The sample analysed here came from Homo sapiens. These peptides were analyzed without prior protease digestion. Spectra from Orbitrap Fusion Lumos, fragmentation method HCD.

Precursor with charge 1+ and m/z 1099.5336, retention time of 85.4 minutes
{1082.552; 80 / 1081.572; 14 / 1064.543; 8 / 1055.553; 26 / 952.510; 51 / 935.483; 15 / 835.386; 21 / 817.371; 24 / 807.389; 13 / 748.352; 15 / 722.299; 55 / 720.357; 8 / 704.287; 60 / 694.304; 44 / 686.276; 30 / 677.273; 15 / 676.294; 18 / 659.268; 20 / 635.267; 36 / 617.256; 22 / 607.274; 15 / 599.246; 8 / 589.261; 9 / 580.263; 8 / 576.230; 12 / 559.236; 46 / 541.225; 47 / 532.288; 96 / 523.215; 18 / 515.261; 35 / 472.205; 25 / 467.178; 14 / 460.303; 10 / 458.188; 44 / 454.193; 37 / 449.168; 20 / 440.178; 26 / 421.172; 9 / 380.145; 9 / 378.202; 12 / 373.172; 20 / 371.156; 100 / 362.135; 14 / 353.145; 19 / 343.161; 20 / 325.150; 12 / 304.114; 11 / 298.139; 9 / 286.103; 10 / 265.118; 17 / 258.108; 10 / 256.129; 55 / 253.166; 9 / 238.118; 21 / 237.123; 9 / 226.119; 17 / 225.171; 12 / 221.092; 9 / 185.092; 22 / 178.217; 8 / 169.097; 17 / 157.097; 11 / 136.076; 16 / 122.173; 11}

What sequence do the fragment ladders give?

The precursor m/z of 1099.5336 at charge 1+ translates to a neutral mass of 1098.526 Da.

b ladder (N-terminus first), start = proton (1.007):
b2 185.092: +184.085 = a mass that would fit P + S
b3 256.129: +71.037 = A
b4 343.161: +87.032 = S
b5 458.188: +115.027 = D
b6 559.236: +101.048 = T
b7 722.299: +163.063 = Y
b8 835.386: +113.087 = L/I
MH+ minus water minus the last b ion: 246.14 = a mass that would fit F + V

Together the steps give <184.085>ASDTYL<246.14>, with each open stretch written as its mass. Mass does not tell L from I, so L stands for either.

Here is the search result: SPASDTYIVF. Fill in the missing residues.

184.085 Da is SP, whose residues add up to 184.085.
246.14 Da is VF, whose residues add up to 246.137.
The peptide's calculated mass is 1098.523 Da.

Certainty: almost certain
Marked peaks: [(185.092, "b2 +SP"), (256.129, "b3 +A"), (343.161, "b4 +S"), (458.188, "b5 +D"), (559.236, "b6 +T"), (722.299, "b7 +Y"), (835.386, "b8 +I"), (440.178, "b5-H2O"), (541.225, "b6-H2O"), (704.287, "b7-H2O"), (817.371, "b8-H2O"), (157.097, "a2"), (694.304, "a7"), (807.389, "a8"), (286.103, "SDT-H2O internal"), (304.114, "SDT internal"), (362.135, "DTY-H2O internal"), (371.156, "PASD internal"), (378.202, "TYI internal"), (380.145, "DTY internal"), (467.178, "SDTY internal"), (472.205, "PASDT internal"), (635.267, "PASDTY internal"), (136.076, "Y immonium")]